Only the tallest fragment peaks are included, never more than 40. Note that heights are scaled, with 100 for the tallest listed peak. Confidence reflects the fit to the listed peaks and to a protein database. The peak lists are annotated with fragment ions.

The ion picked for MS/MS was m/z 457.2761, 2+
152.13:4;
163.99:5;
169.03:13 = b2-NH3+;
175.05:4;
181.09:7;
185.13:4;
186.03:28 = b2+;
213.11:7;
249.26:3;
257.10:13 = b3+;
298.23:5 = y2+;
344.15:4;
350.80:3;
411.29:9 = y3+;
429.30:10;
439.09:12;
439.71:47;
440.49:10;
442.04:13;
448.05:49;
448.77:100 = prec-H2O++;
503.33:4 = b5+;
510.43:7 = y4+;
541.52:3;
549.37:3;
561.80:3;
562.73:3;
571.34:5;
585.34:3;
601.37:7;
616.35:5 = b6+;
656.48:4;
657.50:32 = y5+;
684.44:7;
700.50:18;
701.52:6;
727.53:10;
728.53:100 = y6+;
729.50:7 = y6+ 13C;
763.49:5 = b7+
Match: GQAFVIFK(+4.03)
Posterior probability: 99%
Alternatives: none
Theoretical neutral mass: 912.5371 Da; Error: +0.6 ppm; Cleavages seen: 6 of 7; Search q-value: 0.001

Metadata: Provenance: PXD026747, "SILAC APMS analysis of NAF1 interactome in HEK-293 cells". The sample originates from Homo sapiens. Experimental condition: strain: Flp-In T-REx 293; material: cells; time: 3 h induction. The peptides result from digestion with trypsin. Mass spectrometer: LTQ Orbitrap Elite. Fragments were measured at unit resolution, so match them within 0.5 m/z.